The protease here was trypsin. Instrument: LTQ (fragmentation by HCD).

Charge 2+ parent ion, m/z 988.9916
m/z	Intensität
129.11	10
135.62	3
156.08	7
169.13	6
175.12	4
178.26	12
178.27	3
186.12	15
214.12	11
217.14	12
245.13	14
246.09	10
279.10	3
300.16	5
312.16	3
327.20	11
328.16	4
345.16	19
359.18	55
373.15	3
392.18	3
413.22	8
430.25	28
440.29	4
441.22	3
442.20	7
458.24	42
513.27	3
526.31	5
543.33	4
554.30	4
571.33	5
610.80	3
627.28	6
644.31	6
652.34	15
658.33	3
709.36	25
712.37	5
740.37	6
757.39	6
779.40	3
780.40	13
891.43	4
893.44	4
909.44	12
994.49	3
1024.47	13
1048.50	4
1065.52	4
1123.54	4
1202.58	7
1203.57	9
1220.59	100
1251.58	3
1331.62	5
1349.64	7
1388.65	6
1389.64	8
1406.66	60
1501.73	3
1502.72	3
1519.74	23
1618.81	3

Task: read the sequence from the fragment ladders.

The neutral mass calculated from the precursor m/z 988.9916 and charge 2+ is 1975.969 Da.

Take water plus a proton (19.018) as the start and read the y series from the C-terminus:
y1 156.08: +137.06 = H
y3 328.16: +172.08 = a gap, perhaps A + T
y4 442.20: +114.04 = N
y6 652.34: +210.14 = a gap, perhaps L/I + P
y7 709.36: +57.02 = G
y8 780.40: +71.04 = A
y9 909.44: +129.04 = E
y10 1024.47: +115.03 = D
y11 1123.54: +99.07 = V
y12 1220.59: +97.05 = P
y13 1349.64: +129.05 = E
y14 1406.66: +57.02 = G
y15 1519.74: +113.08 = L/I
y16 1618.81: +99.07 = V
Going from the last y ion to the whole peptide (MH+): 358.17 = a gap, not read here

Start at 1.007 (a proton) and follow the b series from the N-terminus:
b2 245.13: +244.12 = a gap, perhaps F + P, or L/I + M
b3 359.18: +114.05 = N
b4 458.24: +99.06 = V
b5 571.33: +113.09 = L/I
b 757.39: +186.06 = a gap, perhaps W, or A + D, or E + G

Together the steps give <gap 244.12>NVLGEPVDEAG<gap 210.14>N<gap 172.08>H, with each open stretch written as its mass. Mass does not tell L from I, so L stands for either.

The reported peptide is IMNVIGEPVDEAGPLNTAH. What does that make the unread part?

244.12: IM, 244.125 by calculation
210.14: PL, 210.137 by calculation
172.08: TA, 172.085 by calculation
The peptide's calculated mass is 1975.967 Da.

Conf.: 99%
Annotation: 156.08 = y1, 186.12 = int NV-CO, 214.12 = int NV, 217.14 = a2, 245.13 = b2, 246.09 = int MN, 300.16 = int IGE, 312.16 = int PVD, 327.20 = int NVI, 328.16 = y3, 345.16 = int MNV, 359.18 = b3, 430.25 = a4, 441.22 = b4-NH3, 442.20 = y4, 458.24 = b4, 543.33 = a5, 554.30 = b5-NH3, 571.33 = b5, 610.80 = y12 2+, 652.34 = y6, 709.36 = y7, 740.37 = b7-NH3, 757.39 = b7, 780.40 = y8, 891.43 = y9-H2O, 909.44 = y9, 1024.47 = y10, 1123.54 = y11, 1202.58 = y12-H2O, 1203.57 = y12-NH3, 1220.59 = y12, 1331.62 = y13-H2O, 1349.64 = y13, 1388.65 = y14-H2O, 1389.64 = y14-NH3, 1406.66 = y14, 1501.73 = y15-H2O, 1502.72 = y15-NH3, 1519.74 = y15, 1618.81 = y16